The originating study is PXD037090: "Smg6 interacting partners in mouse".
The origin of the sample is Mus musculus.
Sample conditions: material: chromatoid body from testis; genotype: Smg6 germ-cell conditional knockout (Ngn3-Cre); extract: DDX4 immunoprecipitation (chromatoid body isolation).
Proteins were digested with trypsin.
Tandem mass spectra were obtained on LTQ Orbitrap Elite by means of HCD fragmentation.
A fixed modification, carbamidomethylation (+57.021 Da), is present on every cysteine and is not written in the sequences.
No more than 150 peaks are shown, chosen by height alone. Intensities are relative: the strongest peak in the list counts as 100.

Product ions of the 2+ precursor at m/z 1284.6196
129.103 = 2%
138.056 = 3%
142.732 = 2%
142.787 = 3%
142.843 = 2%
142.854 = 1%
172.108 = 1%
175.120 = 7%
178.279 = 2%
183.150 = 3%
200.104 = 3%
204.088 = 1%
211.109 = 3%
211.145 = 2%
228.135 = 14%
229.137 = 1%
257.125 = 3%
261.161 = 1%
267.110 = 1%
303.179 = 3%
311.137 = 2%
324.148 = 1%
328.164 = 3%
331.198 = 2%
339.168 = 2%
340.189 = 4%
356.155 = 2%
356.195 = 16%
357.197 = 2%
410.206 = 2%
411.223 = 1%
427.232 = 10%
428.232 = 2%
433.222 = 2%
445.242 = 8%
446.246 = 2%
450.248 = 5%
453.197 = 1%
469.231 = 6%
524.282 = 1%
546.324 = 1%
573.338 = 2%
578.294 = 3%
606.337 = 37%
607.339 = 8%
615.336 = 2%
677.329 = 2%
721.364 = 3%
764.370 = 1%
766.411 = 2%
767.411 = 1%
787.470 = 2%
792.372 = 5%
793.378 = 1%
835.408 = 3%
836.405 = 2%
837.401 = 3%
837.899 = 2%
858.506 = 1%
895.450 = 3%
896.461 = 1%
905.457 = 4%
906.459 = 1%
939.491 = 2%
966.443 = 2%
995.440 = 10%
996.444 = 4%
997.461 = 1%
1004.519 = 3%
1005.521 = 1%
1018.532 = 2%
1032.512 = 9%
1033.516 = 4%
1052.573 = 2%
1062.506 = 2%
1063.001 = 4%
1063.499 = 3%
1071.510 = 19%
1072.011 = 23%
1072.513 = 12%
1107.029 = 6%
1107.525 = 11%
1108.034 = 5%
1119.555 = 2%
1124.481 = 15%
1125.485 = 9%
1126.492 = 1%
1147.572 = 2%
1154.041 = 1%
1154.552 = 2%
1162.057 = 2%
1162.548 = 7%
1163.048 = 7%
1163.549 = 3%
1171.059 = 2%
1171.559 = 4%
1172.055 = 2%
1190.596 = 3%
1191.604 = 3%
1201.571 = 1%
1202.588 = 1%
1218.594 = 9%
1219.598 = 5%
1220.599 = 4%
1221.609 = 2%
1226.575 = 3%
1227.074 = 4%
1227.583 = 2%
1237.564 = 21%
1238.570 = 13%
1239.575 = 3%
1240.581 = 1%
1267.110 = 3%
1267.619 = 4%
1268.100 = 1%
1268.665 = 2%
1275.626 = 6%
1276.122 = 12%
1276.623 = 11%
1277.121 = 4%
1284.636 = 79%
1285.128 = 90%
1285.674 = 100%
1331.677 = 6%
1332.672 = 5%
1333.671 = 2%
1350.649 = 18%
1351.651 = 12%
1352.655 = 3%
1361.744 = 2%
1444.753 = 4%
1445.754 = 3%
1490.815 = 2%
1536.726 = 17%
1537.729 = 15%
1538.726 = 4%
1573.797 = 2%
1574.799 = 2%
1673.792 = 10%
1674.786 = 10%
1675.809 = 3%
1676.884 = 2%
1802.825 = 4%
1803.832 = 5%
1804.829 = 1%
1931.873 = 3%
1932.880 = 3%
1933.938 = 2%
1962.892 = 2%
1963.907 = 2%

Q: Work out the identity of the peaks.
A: 175.120 [y1 +R], 303.179 [y2 +Q], 450.248 [y3 +F], 606.337 [y5 +GV], 721.364 [y6 +D], 835.408 [y7 +N], 995.440 [y8 +C], 1124.481 [y9 +E], 1237.564 [y10 +I], 1350.649 [y11 +I], 1536.726 [y12 +W], 1673.792 [y13 +H], 837.401 [y13^2+], 1802.825 [y14 +E], 1931.873 [y15 +E], 966.443 [y15^2+], 1071.510 [y17^2+ +PI], 1107.029 [y18^2+ +A], 1171.059 [y19^2+ +Q], 228.135 [b2 +VQ], 356.195 [b3 +Q], 427.232 [b4 +A], 524.282 [b5 +P], 766.411 [b7 +IE], 895.450 [b8 +E], 1032.512 [b9 +H], 1218.594 [b10 +W], 1331.677 [b11 +I], 1444.753 [b12 +I], 1573.797 [b13 +E], 1962.892 [b16 +CND], 433.222 [y3-NH3], 1062.506 [y17-H2O^2+], 1063.001 [y17-NH3^2+], 1162.057 [y19-H2O^2+], 1162.548 [y19-NH3^2+], 1226.575 [y20-NH3^2+], 211.109 [b2-NH3], 339.168 [b3-NH3], 410.206 [b4-NH3], 1201.571 [b10-NH3], 1004.519 [a9], 1190.596 [a10], 1275.626 [p-H2O^2+], 1276.122 [p-NH3^2+], 172.108 [int(QA-CO)], 183.150 [int(PI-CO)], 200.104 [int(QA)], 211.145 [int(PI)], 257.125 [int(QQ)], 267.110 [int(EH)], 324.148 [int(HW)], 328.164 [int(QQA)], 340.189 [int(PIE)], 411.223 [int(APIE)], 469.231 [int(PIEE)], 792.372 [int(PIEEHW)], 229.137 [b2 13C], 357.197 [b3 13C], 428.232 [b4 13C], 607.339 [y5 13C], 767.411 [b7 13C], 793.378 [int(PIEEHW) 13C], 836.405 [y7 13C], 837.899 [y13^2+ 13C], 896.461 [b8 13C], 996.444 [y8 13C], 1005.521 [a9 13C], 1033.516 [b9 13C], 1063.499 [y17-NH3^2+ 13C], 1072.011 [y17^2+ 13C], 1072.513 [y17^2+ 13C2], 1107.525 [y18^2+ 13C], 1108.034 [y18^2+ 13C2], 1125.485 [y9 13C], 1126.492 [y9 13C2], 1163.048 [y19-NH3^2+ 13C], 1163.549 [y19-NH3^2+ 13C2], 1171.559 [y19^2+ 13C], 1172.055 [y19^2+ 13C2], 1191.604 [a10 13C], 1219.598 [b10 13C], 1220.599 [b10 13C2], 1221.609 [b10 13C3], 1227.074 [y20-NH3^2+ 13C], 1227.583 [y20-NH3^2+ 13C2], 1238.570 [y10 13C], 1239.575 [y10 13C2], 1240.581 [y10 13C3], 1276.623 [p-NH3^2+ 13C], 1277.121 [p-NH3^2+ 13C2], 1332.672 [b11 13C], 1333.671 [b11 13C2], 1351.651 [y11 13C], 1352.655 [y11 13C2], 1445.754 [b12 13C], 1537.729 [y12 13C], 1538.726 [y12 13C2], 1574.799 [b13 13C], 1674.786 [y13 13C], 1803.832 [y14 13C], 1804.829 [y14 13C2], 1932.880 [y15 13C], 1963.907 [b16 13C]

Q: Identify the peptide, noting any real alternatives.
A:
* VQQAPIEEHWIIECNDGVFQR [0.99]

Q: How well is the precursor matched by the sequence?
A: Calculated m/z: 1284.6186; error: +0.8 ppm.